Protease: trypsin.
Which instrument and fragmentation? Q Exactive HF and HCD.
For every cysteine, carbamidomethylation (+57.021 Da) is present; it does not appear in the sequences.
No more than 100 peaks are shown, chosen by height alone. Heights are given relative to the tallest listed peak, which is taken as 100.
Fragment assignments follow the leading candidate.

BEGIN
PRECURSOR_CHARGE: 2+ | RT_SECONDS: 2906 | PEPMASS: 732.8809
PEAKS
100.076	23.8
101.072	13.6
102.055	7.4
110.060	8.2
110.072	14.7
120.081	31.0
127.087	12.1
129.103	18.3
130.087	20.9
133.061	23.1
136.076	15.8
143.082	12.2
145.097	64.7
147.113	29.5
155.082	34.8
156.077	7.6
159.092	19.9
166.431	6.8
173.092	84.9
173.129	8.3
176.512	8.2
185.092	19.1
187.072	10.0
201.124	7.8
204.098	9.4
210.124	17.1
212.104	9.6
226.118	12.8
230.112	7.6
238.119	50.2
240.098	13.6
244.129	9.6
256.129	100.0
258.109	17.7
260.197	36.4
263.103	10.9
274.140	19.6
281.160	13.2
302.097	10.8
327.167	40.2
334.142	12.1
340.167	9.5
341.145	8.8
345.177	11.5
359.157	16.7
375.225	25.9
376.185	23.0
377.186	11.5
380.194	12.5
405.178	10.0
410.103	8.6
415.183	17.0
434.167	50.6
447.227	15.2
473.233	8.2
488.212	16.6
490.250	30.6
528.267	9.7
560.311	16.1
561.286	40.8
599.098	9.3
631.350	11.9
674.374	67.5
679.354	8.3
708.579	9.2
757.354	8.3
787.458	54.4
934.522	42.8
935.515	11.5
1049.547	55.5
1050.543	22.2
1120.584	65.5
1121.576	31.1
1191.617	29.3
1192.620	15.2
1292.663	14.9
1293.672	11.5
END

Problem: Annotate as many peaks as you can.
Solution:
147.11	y1 +K
260.20	y2 +L
375.23	y3 +D
490.25	y4 +D
561.29	y5 +A
674.37	y6 +I
787.46	y7 +I
934.52	y8 +F
1049.55	y9 +D
1120.58	y10 +A
1191.62	y11 +A
1292.66	y12 +T
173.09	b2 +AT
274.14	b3 +T
345.18	b4 +A
129.10	y1-H2O
130.09	y1-NH3
473.23	y4-NH3
155.08	b2-H2O
256.13	b3-H2O
327.17	b4-H2O
145.10	a2
143.08	AA internal
187.07	AD internal
226.12	TAA-H2O internal
244.13	TAA internal
258.11	AAD internal
263.10	DF internal
302.10	ADD internal
334.14	ADF internal
359.16	TAAD internal
376.19	DFI internal
405.18	AADF internal
415.18	IADD internal
447.23	ADFI internal
120.08	immonium F
377.19	DFI internal+i
1050.54	y9+i
1192.62	y11+i
1293.67	y12+i

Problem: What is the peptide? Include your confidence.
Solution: ATTAADFIIADDLK [secure]

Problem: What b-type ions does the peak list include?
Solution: b2, b3 and b4.

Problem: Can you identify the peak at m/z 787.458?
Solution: The signal at m/z 787.458 is annotated y7: the last 7 residues (IIADDLK), charge 1+.

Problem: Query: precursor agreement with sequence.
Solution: Error in ppm: -2.4 (calculated m/z 732.8827).